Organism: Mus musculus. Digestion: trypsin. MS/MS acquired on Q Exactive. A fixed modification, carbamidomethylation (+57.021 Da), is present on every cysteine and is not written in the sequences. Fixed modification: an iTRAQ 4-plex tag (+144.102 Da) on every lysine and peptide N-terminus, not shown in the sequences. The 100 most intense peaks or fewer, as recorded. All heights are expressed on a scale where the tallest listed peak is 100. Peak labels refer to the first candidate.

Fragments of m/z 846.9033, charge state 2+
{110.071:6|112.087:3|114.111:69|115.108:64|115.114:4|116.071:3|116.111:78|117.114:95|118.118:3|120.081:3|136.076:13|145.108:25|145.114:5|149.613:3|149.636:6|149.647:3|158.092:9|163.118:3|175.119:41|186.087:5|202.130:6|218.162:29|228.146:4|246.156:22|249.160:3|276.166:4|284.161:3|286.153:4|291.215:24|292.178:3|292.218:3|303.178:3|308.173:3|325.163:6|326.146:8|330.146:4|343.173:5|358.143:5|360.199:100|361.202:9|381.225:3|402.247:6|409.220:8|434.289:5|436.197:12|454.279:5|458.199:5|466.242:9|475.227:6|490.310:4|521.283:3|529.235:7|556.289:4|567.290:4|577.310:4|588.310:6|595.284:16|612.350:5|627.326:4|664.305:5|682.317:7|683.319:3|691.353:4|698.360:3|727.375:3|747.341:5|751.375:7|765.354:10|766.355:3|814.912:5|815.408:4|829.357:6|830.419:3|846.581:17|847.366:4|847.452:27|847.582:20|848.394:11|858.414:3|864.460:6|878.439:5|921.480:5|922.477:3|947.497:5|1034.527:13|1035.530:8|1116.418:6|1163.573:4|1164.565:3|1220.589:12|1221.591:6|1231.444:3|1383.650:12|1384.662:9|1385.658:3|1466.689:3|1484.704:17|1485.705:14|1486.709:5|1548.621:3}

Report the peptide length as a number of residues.
13 amino acid residues.

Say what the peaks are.
360.199 y3+; 117.114 reporter ion; 116.111 reporter ion; 114.111 reporter ion; 115.108 reporter ion; 175.119 y1+; 218.162 a1+; 145.108 whole tag; 246.156 b1+; 595.284 b4+; 136.076 immonium Y; 1034.527 y9-CH4SO+; 1220.589 y11-CH4SO+; 1383.650 y12-CH4SO+; 765.354 b6-CH4SO+; 361.202 y3+ 13C; 158.092 y1-NH3+; 466.242 b3+; 1384.662 y12-CH4SO+ 13C; 1035.530 y9-CH4SO+ 13C; 409.220 b2+; 682.317 b5+; 751.375 y6+; 588.310 y5+; 864.460 y7+; 829.357 b6+; 1221.591 y11-CH4SO+ 13C; 475.227 y4+; 878.439 b7-CH4SO+; 186.087 int GQ; 664.305 b5-H2O+; 343.173 y3-NH3+; 458.199 y4-NH3+; 947.497 y8-CH4SO+; 567.290 a4+; 1163.573 y10-CH4SO+; 286.153 y2-NH3+; 115.114 reporter ion; 1385.658 y12-CH4SO+ 13C2; 381.225 a2+; 303.178 y2+; 683.319 b5+ 13C; 766.355 b6-CH4SO+ 13C; 112.087 immonium R-NH3; 118.118 reporter ion 13C

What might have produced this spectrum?
TYGESM[+15.9949]LYLDGQR
Confidence in the match: 0.99
Not ruled out: n/a

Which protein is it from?
Acyl-coenzyme A thioesterase 9, mitochondrial (Acot9, Q9R0X4), residues 408 to 420; number of other genes with the same peptide: 1.

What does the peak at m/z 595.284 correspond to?
The peak at m/z 595.284 is assigned to b4+, which represents the first 4 residues (TYGE), charge 1+.

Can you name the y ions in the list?
y1, y2, y3, y4, y5, y6 and y7.